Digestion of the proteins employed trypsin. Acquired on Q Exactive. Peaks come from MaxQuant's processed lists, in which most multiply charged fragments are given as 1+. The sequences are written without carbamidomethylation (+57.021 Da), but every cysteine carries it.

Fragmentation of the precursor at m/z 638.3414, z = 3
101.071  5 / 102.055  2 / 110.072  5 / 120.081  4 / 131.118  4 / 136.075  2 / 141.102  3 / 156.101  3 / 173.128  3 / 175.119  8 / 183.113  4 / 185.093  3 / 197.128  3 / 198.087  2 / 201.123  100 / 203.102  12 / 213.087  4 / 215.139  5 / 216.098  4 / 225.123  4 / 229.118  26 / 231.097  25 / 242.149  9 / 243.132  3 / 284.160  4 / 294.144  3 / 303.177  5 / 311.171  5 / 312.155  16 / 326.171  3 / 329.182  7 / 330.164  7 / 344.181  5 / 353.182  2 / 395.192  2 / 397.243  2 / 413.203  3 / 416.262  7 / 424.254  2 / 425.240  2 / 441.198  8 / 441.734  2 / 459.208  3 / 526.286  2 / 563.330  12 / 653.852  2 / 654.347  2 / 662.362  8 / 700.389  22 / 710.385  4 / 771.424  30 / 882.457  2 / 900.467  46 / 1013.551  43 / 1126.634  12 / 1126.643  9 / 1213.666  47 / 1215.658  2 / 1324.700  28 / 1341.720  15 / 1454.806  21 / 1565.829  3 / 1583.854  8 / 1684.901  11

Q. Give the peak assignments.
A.
| m/z | ion |
|---|---|
| 175.119 | y1 +R |
| 303.177 | y2 +Q |
| 416.262 | y3 +L |
| 563.330 | y4 +F |
| 700.389 | y5 +H |
| 771.424 | y6 +A |
| 1126.634 | y9 +LIE |
| 1213.666 | y10 +S |
| 1341.720 | y11 +Q |
| 1454.806 | y12 +L |
| 1583.854 | y13 +E |
| 1684.901 | y14 +T |
| 229.118 | b2 +DL |
| 330.164 | b3 +T |
| 459.208 | b4 +E |
| 900.467 | b8 |
| 1013.551 | b9 +I |
| 441.734 | y7-H2O++ |
| 1324.700 | y11-NH3 |
| 662.362 | y11-H2O++ |
| 1565.829 | y13-H2O |
| 312.155 | b3-H2O |
| 441.198 | b4-H2O |
| 882.457 | b8-H2O |
| 201.123 | a2 |
| 197.128 | internal-LT-H2O |
| 198.087 | internal-QS-H2O |
| 203.102 | internal-TE-CO |
| 213.087 | internal-TE-H2O |
| 215.139 | internal-LT |
| 216.098 | internal-QS |
| 225.123 | internal-EL-H2O |
| 231.097 | internal-TE |
| 242.149 | internal-LQ |
| 243.132 | internal-EL |
| 311.171 | internal-LQS-H2O |
| 326.171 | internal-LTE-H2O |
| 329.182 | internal-LQS |
| 344.181 | internal-LTE |
| 101.071 | Q immonium |
| 102.055 | E immonium |
| 110.072 | H immonium |
| 120.081 | F immonium |

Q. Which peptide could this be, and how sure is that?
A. DLTELQSLIEAHFLQR (99%)

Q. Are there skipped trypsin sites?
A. The peptide contains none.

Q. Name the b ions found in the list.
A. b2, b3, b4, b8 and b9.

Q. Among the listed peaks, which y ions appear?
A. y1, y2, y3, y4, y5, y6, y9, y10, y11, y12, y13 and y14.